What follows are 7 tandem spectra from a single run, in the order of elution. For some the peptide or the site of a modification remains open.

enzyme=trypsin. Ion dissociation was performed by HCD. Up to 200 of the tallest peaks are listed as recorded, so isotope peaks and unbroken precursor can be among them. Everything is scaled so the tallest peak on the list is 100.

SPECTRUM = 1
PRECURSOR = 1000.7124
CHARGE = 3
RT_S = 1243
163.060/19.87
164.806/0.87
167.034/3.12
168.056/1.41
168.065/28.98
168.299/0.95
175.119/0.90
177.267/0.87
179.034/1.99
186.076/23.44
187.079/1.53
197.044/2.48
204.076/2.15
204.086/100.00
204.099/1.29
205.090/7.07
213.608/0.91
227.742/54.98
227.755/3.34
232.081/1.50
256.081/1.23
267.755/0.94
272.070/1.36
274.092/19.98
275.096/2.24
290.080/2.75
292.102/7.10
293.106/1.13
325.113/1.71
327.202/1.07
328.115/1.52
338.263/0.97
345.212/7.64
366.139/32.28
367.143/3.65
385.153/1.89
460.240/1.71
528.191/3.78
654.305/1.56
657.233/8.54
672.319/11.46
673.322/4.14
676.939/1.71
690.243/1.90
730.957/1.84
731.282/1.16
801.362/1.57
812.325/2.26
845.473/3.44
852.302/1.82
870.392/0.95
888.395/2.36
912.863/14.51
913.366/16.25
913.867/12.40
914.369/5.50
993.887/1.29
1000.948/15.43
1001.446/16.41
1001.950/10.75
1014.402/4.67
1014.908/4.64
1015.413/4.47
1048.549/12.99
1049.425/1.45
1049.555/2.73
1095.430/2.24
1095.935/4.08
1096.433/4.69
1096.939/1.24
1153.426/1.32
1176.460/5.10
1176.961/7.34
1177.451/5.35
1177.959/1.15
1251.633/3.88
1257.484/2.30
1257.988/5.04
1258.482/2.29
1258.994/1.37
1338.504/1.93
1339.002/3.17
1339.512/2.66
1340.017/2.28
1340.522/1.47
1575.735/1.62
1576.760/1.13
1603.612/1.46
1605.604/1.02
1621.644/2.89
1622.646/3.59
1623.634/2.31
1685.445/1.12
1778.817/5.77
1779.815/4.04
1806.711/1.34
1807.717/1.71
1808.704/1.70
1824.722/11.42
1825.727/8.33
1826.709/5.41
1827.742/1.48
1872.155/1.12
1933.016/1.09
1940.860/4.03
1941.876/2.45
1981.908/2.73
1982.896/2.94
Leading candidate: EC(cam)LGNC(cam)SEPDDPTK plus an N-glycan near 1378 Da; its composition is open
Conf.: 0.90
Matched peaks: 168.065 (oxonium HexNAc-2H2O) | 186.076 (oxonium HexNAc-H2O) | 187.079 (oxonium HexNAc-H2O isotope) | 204.086 (oxonium HexNAc) | 205.090 (oxonium HexNAc isotope) | 272.070 (b2-18) | 290.080 (b2) | 327.202 (y3-18) | 328.115 (int PDD) | 345.212 (y3) | 366.139 (oxonium HexHexNAc) | 367.143 (oxonium HexHexNAc isotope) | 385.153 (b3-18) | 460.240 (y4) | 528.191 (oxonium Hex2HexNAc) | 654.305 (y6-18) | 672.319 (y6) | 673.322 (y6 isotope) | 801.362 (y7) | 888.395 (y8) | 912.863 (Y1^2+) | 913.366 (Y1^2+ isotope) | 913.867 (Y1^2+ 2nd isotope) | 914.369 (Y1^2+ 3rd isotope) | 1014.402 (Y2^2+) | 1014.908 (Y2^2+ isotope) | 1015.413 (Y2^2+ 2nd isotope) | 1095.430 (Y3^2+) | 1095.935 (Y3^2+ isotope) | 1096.433 (Y3^2+ 2nd isotope) | 1096.939 (Y3^2+ 3rd isotope) | 1176.460 (Y4^2+) | 1176.961 (Y4^2+ isotope) | 1257.484 (Y5^2+) | 1257.988 (Y5^2+ isotope) | 1258.482 (Y5^2+ 2nd isotope) | 1258.994 (Y5^2+ 3rd isotope) | 1621.644 (Y0) | 1622.646 (Y0 isotope) | 1824.722 (Y1) | 1825.727 (Y1 isotope)

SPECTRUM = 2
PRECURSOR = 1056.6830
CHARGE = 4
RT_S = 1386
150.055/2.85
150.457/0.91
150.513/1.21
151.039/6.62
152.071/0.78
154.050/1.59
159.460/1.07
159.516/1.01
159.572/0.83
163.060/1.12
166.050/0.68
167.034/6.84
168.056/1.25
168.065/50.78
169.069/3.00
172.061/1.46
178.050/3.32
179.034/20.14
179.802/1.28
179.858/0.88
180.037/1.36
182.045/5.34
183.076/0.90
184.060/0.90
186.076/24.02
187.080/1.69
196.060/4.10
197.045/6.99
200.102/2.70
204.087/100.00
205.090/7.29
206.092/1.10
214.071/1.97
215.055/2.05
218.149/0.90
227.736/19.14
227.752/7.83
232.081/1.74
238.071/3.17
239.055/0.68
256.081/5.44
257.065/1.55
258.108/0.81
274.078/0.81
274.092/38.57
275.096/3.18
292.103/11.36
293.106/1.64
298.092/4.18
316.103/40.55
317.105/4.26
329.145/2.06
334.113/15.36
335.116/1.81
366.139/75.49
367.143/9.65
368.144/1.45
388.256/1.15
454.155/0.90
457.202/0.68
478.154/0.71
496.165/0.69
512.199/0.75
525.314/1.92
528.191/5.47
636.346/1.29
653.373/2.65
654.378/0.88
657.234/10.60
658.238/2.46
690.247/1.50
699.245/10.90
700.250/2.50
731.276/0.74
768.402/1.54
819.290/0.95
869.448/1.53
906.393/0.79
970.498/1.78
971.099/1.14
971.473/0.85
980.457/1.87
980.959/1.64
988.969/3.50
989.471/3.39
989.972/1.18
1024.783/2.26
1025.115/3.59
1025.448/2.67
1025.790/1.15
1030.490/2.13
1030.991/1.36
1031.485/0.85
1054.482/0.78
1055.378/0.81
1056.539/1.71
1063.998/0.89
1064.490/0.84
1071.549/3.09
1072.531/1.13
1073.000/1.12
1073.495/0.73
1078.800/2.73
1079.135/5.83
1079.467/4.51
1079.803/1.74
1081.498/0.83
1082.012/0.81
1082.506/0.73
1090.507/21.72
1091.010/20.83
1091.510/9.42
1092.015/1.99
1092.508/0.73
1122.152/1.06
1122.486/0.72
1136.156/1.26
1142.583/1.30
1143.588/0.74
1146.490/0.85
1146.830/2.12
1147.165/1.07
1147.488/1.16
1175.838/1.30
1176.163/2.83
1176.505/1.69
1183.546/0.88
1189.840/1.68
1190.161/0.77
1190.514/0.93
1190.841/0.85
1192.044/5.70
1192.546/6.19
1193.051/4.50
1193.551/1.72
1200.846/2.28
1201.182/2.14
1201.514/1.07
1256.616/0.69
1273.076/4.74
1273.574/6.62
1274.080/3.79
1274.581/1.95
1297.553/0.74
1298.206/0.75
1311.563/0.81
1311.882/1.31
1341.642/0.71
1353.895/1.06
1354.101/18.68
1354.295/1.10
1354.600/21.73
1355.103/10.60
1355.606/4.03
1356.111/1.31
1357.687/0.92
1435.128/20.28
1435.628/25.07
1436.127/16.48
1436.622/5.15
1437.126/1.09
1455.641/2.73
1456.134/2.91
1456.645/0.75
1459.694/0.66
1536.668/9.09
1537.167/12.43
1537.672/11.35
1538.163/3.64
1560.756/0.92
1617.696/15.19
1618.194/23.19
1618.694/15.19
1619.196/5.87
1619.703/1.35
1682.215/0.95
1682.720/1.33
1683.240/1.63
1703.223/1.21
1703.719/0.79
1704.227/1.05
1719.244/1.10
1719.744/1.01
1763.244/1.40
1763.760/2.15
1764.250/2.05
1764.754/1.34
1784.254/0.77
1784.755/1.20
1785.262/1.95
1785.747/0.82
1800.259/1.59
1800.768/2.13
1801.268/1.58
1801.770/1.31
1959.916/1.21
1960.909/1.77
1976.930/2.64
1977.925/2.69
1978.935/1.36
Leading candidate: AQEAGYTN(HexNAc5Hex4NeuAc2)ATTTDQHGLAK as its M+1 isotope
Conf.: 0.90
Matched peaks: 168.065 (oxonium HexNAc-2H2O) | 169.069 (oxonium HexNAc-2H2O isotope) | 186.076 (oxonium HexNAc-H2O) | 187.080 (oxonium HexNAc-H2O isotope) | 200.102 (b2) | 204.087 (oxonium HexNAc) | 205.090 (oxonium HexNAc isotope) | 206.092 (oxonium HexNAc 2nd isotope) | 258.108 (int QE) | 274.092 (oxonium NeuAc-H2O) | 275.096 (oxonium NeuAc-H2O isotope) | 292.103 (oxonium NeuAc) | 293.106 (oxonium NeuAc isotope) | 329.145 (b3) | 366.139 (oxonium HexHexNAc) | 367.143 (oxonium HexHexNAc isotope) | 368.144 (oxonium HexHexNAc 2nd isotope) | 388.256 (y4) | 525.314 (y5) | 528.191 (oxonium Hex2HexNAc) | 636.346 (y6-17) | 653.373 (y6) | 654.378 (y6 isotope) | 657.234 (oxonium HexHexNAcNeuAc) | 658.238 (oxonium HexHexNAcNeuAc isotope) | 768.402 (y7) | 869.448 (y8) | 970.498 (y9) | 988.969 (Y0^2+) | 989.471 (Y0^2+ isotope) | 989.972 (Y0^2+ 2nd isotope) | 1071.549 (y10) | 1090.507 (Y1^2+) | 1091.010 (Y1^2+ isotope) | 1091.510 (Y1^2+ 2nd isotope) | 1092.015 (Y1^2+ 3rd isotope) | 1142.583 (y11) | 1143.588 (y11 isotope) | 1192.044 (Y2^2+) | 1192.546 (Y2^2+ isotope) | 1193.051 (Y2^2+ 2nd isotope) | 1193.551 (Y2^2+ 3rd isotope) | 1273.076 (Y3^2+) | 1273.574 (Y3^2+ isotope) | 1274.080 (Y3^2+ 2nd isotope) | 1274.581 (Y3^2+ 3rd isotope) | 1354.101 (Y4^2+) | 1354.600 (Y4^2+ isotope) | 1355.103 (Y4^2+ 2nd isotope) | 1355.606 (Y4^2+ 3rd isotope) | 1435.128 (Y5^2+) | 1435.628 (Y5^2+ isotope) | 1436.127 (Y5^2+ 2nd isotope) | 1436.622 (Y5^2+ 3rd isotope) | 1976.930 (Y0) | 1977.925 (Y0 isotope) | 1978.935 (Y0 2nd isotope)

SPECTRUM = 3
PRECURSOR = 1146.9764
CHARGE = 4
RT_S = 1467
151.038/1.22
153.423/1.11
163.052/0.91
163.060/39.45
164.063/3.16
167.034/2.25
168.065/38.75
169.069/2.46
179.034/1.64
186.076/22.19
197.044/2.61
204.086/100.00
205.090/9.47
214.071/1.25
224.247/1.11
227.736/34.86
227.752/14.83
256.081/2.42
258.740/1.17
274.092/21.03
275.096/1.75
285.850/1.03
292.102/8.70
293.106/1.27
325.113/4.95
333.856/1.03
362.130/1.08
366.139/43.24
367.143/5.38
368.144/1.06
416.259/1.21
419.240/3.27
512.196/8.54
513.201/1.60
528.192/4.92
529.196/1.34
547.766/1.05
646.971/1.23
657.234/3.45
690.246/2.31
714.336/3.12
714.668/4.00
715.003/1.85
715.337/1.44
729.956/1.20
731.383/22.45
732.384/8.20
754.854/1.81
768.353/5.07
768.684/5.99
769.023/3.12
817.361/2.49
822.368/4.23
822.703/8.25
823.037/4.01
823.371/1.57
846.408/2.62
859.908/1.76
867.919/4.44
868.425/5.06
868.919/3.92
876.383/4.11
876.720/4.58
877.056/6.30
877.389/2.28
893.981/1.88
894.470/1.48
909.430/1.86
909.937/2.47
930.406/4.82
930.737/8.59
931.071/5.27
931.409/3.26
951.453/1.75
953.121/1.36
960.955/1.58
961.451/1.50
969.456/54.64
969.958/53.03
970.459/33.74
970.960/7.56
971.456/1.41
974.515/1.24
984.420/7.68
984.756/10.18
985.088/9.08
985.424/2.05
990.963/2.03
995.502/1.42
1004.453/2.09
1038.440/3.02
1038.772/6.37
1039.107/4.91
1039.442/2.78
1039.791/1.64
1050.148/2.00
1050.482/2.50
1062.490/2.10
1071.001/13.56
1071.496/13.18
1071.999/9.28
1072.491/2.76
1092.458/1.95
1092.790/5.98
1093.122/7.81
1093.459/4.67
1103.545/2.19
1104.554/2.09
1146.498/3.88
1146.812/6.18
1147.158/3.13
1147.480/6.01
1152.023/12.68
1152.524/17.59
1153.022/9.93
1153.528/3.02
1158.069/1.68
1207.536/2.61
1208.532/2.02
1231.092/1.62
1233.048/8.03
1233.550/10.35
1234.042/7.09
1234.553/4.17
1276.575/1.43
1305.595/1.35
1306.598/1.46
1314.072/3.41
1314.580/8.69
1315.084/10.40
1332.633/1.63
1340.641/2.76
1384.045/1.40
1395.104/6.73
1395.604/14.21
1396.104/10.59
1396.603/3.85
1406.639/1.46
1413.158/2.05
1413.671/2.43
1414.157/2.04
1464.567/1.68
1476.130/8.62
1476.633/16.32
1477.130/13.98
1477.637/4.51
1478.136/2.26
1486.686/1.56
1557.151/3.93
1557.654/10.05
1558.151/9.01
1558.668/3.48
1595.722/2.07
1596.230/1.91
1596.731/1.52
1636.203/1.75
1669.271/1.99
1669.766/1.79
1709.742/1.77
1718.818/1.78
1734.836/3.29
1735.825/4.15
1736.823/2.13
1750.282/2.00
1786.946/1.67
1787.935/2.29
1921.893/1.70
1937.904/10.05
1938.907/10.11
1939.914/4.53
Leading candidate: INTTSDEKDPTNPFR with an N-glycan of about 2848 Da, composition not settled, taking the precursor as the M+2 isotope peak
Conf.: 0.90
Matched peaks: 168.065 (oxonium HexNAc-2H2O) | 169.069 (oxonium HexNAc-2H2O isotope) | 186.076 (oxonium HexNAc-H2O) | 204.086 (oxonium HexNAc) | 205.090 (oxonium HexNAc isotope) | 366.139 (oxonium HexHexNAc) | 367.143 (oxonium HexHexNAc isotope) | 368.144 (oxonium HexHexNAc 2nd isotope) | 419.240 (y3) | 512.196 (oxonium HexHexNAcFuc) | 513.201 (oxonium HexHexNAcFuc isotope) | 528.192 (oxonium Hex2HexNAc) | 529.196 (oxonium Hex2HexNAc isotope) | 714.336 (Y2^3+) | 714.668 (Y2^3+ isotope) | 715.003 (Y2^3+ 2nd isotope) | 715.337 (Y2^3+ 3rd isotope) | 731.383 (y6) | 732.384 (y6 isotope) | 768.353 (Y3^3+) | 768.684 (Y3^3+ isotope) | 769.023 (Y3^3+ 2nd isotope) | 822.368 (Y4^3+) | 822.703 (Y4^3+ isotope) | 823.037 (Y4^3+ 2nd isotope) | 823.371 (Y4^3+ 3rd isotope) | 846.408 (y7) | 867.919 (Y0^2+) | 868.425 (Y0^2+ isotope) | 868.919 (Y0^2+ 2nd isotope) | 876.383 (Y5^3+) | 876.720 (Y5^3+ isotope) | 877.056 (Y5^3+ 2nd isotope) | 877.389 (Y5^3+ 3rd isotope) | 969.456 (Y1^2+) | 969.958 (Y1^2+ isotope) | 970.459 (Y1^2+ 2nd isotope) | 970.960 (Y1^2+ 3rd isotope) | 1004.453 (b9) | 1071.001 (Y2^2+) | 1071.496 (Y2^2+ isotope) | 1071.999 (Y2^2+ 2nd isotope) | 1072.491 (Y2^2+ 3rd isotope) | 1103.545 (y9) | 1104.554 (y9 isotope) | 1152.023 (Y3^2+) | 1152.524 (Y3^2+ isotope) | 1153.022 (Y3^2+ 2nd isotope) | 1153.528 (Y3^2+ 3rd isotope) | 1233.048 (Y4^2+) | 1233.550 (Y4^2+ isotope) | 1234.042 (Y4^2+ 2nd isotope) | 1234.553 (Y4^2+ 3rd isotope) | 1305.595 (y11) | 1306.598 (y11 isotope) | 1314.072 (Y5^2+) | 1314.580 (Y5^2+ isotope) | 1315.084 (Y5^2+ 2nd isotope) | 1406.639 (y12) | 1734.836 (Y0) | 1937.904 (Y1) | 1938.907 (Y1 isotope) | 1939.914 (Y1 2nd isotope)

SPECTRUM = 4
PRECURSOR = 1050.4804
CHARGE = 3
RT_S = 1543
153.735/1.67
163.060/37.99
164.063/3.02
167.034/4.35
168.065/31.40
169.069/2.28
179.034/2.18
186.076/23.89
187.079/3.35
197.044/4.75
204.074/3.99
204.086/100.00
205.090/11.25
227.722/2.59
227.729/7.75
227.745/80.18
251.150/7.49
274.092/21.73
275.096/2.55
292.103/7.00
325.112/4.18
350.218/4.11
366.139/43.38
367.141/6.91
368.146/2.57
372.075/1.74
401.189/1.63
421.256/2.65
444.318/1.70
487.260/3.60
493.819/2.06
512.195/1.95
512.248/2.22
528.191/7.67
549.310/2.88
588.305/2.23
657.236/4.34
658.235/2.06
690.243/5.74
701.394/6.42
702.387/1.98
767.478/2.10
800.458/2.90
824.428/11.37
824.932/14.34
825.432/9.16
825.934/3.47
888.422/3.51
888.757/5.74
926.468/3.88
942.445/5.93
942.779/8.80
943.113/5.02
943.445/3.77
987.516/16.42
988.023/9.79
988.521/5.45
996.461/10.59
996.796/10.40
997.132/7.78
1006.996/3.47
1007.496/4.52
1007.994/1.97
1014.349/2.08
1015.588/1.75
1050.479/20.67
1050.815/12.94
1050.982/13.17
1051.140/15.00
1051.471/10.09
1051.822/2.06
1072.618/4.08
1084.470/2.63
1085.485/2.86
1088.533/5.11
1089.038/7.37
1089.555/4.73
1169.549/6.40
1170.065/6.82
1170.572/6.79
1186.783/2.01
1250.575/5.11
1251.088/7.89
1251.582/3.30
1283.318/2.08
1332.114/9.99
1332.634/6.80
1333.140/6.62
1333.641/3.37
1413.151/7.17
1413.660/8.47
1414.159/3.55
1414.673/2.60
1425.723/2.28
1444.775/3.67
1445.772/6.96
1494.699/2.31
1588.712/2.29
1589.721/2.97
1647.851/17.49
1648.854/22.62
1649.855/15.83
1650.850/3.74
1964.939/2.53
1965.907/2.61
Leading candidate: LHVAQPENDSHVALLK with an N-glycan of about 1378 Da, composition not settled
Conf.: 0.90
Matched peaks: 168.065 (oxonium HexNAc-2H2O) | 169.069 (oxonium HexNAc-2H2O isotope) | 186.076 (oxonium HexNAc-H2O) | 187.079 (oxonium HexNAc-H2O isotope) | 204.086 (oxonium HexNAc) | 205.090 (oxonium HexNAc isotope) | 251.150 (b2) | 350.218 (b3) | 366.139 (oxonium HexHexNAc) | 367.141 (oxonium HexHexNAc isotope) | 368.146 (oxonium HexHexNAc 2nd isotope) | 421.256 (b4) | 444.318 (y4) | 528.191 (oxonium Hex2HexNAc) | 549.310 (b5) | 767.478 (y7) | 888.422 (Y5^3+) | 888.757 (Y5^3+ isotope) | 987.516 (Y1^2+) | 988.023 (Y1^2+ isotope) | 988.521 (Y1^2+ 2nd isotope) | 1050.479 (prec^3+) | 1050.815 (prec^3+ isotope)

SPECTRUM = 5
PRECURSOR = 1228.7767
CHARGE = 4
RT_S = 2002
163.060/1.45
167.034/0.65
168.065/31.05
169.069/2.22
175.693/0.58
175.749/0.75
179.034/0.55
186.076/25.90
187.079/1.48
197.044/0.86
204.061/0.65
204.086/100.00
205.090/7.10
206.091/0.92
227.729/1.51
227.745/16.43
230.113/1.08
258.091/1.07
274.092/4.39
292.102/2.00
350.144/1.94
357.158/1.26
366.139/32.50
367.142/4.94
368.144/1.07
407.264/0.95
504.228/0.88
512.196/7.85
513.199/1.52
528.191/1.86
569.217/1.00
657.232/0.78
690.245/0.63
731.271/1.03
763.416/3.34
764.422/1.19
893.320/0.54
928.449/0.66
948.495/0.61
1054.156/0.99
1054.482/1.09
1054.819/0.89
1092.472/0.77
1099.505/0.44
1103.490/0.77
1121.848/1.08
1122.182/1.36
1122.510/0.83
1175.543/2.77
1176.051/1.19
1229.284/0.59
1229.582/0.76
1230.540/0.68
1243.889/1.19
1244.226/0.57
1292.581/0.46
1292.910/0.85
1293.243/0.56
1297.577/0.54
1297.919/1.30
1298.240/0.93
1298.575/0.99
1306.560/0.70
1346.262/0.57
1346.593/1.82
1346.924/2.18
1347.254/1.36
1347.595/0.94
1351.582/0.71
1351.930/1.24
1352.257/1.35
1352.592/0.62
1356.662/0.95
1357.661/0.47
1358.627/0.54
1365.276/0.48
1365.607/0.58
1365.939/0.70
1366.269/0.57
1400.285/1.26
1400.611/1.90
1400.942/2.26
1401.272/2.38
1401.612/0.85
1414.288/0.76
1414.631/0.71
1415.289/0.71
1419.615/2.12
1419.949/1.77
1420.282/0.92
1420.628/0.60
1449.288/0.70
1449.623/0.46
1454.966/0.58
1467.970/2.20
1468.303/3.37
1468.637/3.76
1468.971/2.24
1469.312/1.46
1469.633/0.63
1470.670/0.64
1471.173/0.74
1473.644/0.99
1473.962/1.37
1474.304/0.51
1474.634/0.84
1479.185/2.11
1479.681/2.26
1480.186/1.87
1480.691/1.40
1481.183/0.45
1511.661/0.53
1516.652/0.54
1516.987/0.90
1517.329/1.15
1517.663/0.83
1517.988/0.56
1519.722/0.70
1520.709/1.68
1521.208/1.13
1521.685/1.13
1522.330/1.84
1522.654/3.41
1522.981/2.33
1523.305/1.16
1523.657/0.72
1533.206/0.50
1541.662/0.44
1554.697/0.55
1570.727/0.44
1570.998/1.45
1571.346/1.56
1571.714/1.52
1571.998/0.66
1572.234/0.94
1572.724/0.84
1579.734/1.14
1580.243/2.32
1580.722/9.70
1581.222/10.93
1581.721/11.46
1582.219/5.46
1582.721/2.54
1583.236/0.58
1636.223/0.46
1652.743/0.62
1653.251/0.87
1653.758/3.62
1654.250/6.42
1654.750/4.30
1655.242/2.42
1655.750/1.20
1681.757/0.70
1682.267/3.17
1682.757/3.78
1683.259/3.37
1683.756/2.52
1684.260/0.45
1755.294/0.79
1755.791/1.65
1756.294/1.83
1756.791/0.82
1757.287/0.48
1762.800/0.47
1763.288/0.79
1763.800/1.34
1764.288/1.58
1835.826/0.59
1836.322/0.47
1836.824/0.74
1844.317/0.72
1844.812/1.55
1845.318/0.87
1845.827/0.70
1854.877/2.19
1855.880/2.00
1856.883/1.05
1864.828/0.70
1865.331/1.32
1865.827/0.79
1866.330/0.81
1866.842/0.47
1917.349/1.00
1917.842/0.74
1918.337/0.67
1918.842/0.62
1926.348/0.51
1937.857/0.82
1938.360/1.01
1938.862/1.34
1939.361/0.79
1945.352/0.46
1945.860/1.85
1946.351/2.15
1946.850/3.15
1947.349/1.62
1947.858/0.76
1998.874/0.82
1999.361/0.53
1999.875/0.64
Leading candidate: unassigned

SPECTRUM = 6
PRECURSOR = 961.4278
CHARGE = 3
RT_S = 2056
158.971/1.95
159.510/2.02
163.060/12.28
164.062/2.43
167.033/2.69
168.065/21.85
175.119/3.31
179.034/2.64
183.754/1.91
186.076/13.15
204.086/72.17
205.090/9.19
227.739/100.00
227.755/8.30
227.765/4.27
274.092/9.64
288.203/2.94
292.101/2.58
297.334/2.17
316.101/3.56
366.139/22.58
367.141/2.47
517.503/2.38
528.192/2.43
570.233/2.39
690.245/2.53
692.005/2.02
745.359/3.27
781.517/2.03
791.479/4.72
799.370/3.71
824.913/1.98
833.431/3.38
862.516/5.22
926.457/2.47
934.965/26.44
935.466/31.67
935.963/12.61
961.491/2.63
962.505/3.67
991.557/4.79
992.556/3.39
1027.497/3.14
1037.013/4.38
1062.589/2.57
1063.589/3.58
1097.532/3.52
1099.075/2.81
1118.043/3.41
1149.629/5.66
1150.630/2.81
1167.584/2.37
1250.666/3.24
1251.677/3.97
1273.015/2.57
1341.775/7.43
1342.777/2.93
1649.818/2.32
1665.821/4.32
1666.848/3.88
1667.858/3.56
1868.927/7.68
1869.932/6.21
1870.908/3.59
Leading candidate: TANETSAEAYNLLLR plus an N-glycan near 1216 Da; its composition is open
Conf.: 0.90
Matched peaks: 168.065 (oxonium HexNAc-2H2O) | 175.119 (y1) | 186.076 (oxonium HexNAc-H2O) | 204.086 (oxonium HexNAc) | 205.090 (oxonium HexNAc isotope) | 288.203 (y2) | 366.139 (oxonium HexHexNAc) | 367.141 (oxonium HexHexNAc isotope) | 528.192 (oxonium Hex2HexNAc) | 745.359 (Y3^3+) | 791.479 (y6) | 799.370 (Y4^3+) | 833.431 (Y0^2+) | 862.516 (y7) | 934.965 (Y1^2+) | 935.466 (Y1^2+ isotope) | 935.963 (Y1^2+ 2nd isotope) | 991.557 (y8) | 992.556 (y8 isotope) | 1062.589 (y9) | 1149.629 (y10) | 1150.630 (y10 isotope) | 1250.666 (y11) | 1251.677 (y11 isotope) | 1665.821 (Y0) | 1868.927 (Y1) | 1869.932 (Y1 isotope)

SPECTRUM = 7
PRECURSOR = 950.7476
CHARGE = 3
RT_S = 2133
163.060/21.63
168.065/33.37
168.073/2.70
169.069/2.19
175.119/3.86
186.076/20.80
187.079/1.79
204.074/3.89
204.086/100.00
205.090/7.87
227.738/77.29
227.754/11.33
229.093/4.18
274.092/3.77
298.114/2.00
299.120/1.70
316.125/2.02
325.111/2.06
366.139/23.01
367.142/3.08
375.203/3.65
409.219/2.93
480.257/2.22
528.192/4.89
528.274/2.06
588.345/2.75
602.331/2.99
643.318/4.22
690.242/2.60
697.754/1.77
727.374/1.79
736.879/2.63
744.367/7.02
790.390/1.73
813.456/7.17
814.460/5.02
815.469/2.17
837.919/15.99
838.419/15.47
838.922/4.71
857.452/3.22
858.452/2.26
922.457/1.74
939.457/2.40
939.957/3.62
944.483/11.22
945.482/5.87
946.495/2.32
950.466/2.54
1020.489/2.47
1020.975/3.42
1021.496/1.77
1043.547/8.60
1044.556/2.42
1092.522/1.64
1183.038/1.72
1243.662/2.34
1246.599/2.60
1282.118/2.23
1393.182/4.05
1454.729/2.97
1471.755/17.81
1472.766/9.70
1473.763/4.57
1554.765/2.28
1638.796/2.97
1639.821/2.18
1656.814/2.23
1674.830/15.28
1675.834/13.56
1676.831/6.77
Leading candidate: N(HexNAc2Hex6)NSLVSLTYASFR
Conf.: 0.90
Matched peaks: 168.065 (oxonium HexNAc-2H2O) | 169.069 (oxonium HexNAc-2H2O isotope) | 175.119 (y1) | 186.076 (oxonium HexNAc-H2O) | 187.079 (oxonium HexNAc-H2O isotope) | 204.086 (oxonium HexNAc) | 205.090 (oxonium HexNAc isotope) | 229.093 (b2) | 298.114 (b3-18) | 316.125 (b3) | 366.139 (oxonium HexHexNAc) | 367.142 (oxonium HexHexNAc isotope) | 409.219 (y3) | 480.257 (y4) | 528.192 (oxonium Hex2HexNAc) | 528.274 (b5) | 643.318 (y5) | 744.367 (y6) | 837.919 (Y1^2+) | 838.419 (Y1^2+ isotope) | 838.922 (Y1^2+ 2nd isotope) | 857.452 (y7) | 858.452 (y7 isotope) | 939.457 (Y2^2+) | 939.957 (Y2^2+ isotope) | 944.483 (y8) | 945.482 (y8 isotope) | 1020.489 (Y3^2+) | 1043.547 (y9) | 1044.556 (y9 isotope) | 1243.662 (y11) | 1471.755 (Y0) | 1472.766 (Y0 isotope) | 1473.763 (Y0 2nd isotope) | 1674.830 (Y1) | 1675.834 (Y1 isotope) | 1676.831 (Y1 2nd isotope)